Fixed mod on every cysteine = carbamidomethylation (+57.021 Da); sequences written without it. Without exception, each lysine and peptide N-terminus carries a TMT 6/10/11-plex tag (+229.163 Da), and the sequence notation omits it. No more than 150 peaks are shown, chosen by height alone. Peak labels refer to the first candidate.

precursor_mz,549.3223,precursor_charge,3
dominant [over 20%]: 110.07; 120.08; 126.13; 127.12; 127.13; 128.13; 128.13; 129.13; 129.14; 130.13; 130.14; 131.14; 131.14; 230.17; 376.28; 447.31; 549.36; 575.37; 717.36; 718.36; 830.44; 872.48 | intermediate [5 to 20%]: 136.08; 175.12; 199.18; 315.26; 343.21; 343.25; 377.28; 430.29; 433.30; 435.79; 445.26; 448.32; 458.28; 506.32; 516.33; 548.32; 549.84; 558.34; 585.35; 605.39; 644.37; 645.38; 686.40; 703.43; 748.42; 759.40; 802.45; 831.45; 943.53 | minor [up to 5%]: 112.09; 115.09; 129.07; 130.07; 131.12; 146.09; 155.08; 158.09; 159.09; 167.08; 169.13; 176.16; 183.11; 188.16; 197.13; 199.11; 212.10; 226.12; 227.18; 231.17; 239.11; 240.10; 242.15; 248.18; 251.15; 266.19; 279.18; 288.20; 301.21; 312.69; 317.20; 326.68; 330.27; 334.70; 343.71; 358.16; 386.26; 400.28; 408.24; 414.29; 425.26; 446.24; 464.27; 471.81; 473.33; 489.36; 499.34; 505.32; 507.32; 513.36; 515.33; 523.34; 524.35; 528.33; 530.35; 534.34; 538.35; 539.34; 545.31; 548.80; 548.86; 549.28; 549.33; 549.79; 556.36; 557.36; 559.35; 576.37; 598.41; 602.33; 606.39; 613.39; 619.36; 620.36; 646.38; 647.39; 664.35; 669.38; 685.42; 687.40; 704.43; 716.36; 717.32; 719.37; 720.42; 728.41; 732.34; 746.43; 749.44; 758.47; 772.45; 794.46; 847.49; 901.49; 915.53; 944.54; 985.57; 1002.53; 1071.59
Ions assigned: 376.28 y1+, 447.31 y2+, 575.37 y3+, 703.43 y4+, 343.25 b1+, 458.28 b2+, 545.31 b3+, 602.33 b4+, 717.36 b5+, 830.44 b6+, 943.53 b7+, 1071.59 b8+, 557.36 y3-H2O+, 558.34 y3-NH3+, 685.42 y4-H2O+, 686.40 y4-NH3+, 315.26 a1+, 430.29 a2+, 802.45 a6+, 915.53 a7+, 199.18 int(LL-CO), 227.18 int(LL), 242.15 int(LQ), 230.17 whole tag, 126.13 reporter ion, 127.12 reporter ion, 127.13 reporter ion, 128.13 reporter ion, 128.13 reporter ion, 129.13 reporter ion, 129.14 reporter ion, 130.13 reporter ion, 130.14 reporter ion, 131.14 reporter ion, 131.14 reporter ion, 231.17 whole tag isotope, 377.28 y1+ isotope, 448.32 y2+ isotope, 559.35 y3-NH3+ isotope, 576.37 y3+ isotope, 687.40 y4-NH3+ isotope, 704.43 y4+ isotope, 718.36 b5+ isotope, 719.37 b5+ 2nd isotope, 831.45 b6+ isotope, 944.54 b7+ isotope
Putative peptide: LDSGDLLQQAK
Confidence in the match: 99%
Other candidates: -
PTMs: only the fixed ones
Elemental formula: C66[13C]8H126N16[15N]2O23
Theoretical neutral mass: 1644.9452 Da
Matched intensity: 62%
Cleavages seen: 10 of 10
Measured neutral mass: 1644.945 Da

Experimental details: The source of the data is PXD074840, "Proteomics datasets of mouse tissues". The sample was prepared from Mus musculus. The sample: strain: C57BL/6N; sex: male and female mixed in TMT set. The sample was digested using trypsin. MS instrument: Orbitrap Exploris 240 | fragmentation: HCD.